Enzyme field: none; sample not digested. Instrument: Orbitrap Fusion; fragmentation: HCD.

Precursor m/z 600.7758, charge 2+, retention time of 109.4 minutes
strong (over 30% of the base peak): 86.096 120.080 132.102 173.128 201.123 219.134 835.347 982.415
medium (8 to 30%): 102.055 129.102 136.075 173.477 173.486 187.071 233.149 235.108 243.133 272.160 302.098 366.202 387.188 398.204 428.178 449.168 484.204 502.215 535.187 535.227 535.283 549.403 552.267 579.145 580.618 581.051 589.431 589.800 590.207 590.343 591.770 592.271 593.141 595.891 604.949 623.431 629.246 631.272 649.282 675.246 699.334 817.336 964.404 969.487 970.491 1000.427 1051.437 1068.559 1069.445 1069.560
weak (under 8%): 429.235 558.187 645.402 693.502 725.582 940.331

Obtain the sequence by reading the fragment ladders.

The precursor has m/z 600.7758 and charge 2+, which gives a neutral mass of 1199.537 Da.

The y ions, taken from the C-terminus, build up from water plus a proton (19.018):
y1 132.102: +113.084 = L/I
y2 219.134: +87.032 = S
y3 366.202: +147.068 = F
y(n) 552.267: +186.065 = a gap that could be W, or A + D, or E + G
y(n) 699.334: +147.067 = F
y(n) 1000.427: +301.093 = a gap that could be D + W
From the last y ion to the intact peptide (MH+): 200.12 = a gap that could be L/I + S, or T + V

b series, read from the N-terminus, starting from a proton (1.007):
b2 201.123: +200.116 = a gap that could be L/I + S, or T + V
b3 272.160: +71.037 = A
b4 387.188: +115.028 = D
b5 502.215: +115.027 = D
b6 649.282: +147.067 = F
b(n) 835.347: +186.065 = a gap that could be W, or A + D, or E + G
b(n) 982.415: +147.068 = F
b(n) 1069.445: +87.030 = S
How far from the last b ion to MH+ minus water? 113.09 = L/I

That gives [gap 200.116]ADDF[gap 186.065]FSL; these steps do not settle the rest. L stands for leucine or isoleucine, which have the same mass.

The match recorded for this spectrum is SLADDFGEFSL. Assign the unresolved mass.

Gap 200.116 -> SL (200.116)
Gap 186.065 -> GE (186.064)
The peptide's calculated mass is 1199.535 Da.

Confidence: 99%
Identified fragments:
- immonium L/I, 86.096
- immonium E, 102.055
- immonium F, 120.080
- y1, 132.102
- a2, 173.128
- int(AD), 187.071
- b2, 201.123
- y2, 219.134
- int(FS), 235.108
- b3, 272.160
- int(ADD), 302.098
- y3, 366.202
- b4, 387.188
- int(ADDF), 449.168
- b5-H2O, 484.204
- b5, 502.215
- y5, 552.267
- precursor-H2O^2, 591.770
- precursor-H2O^2 isotope, 592.271
- b6-H2O, 631.272
- b6, 649.282
- y6, 699.334
- b8-H2O, 817.336
- b8, 835.347
- b9-H2O, 964.404
- b9, 982.415
- y9, 1000.427
- b10-H2O, 1051.437
- b10, 1069.445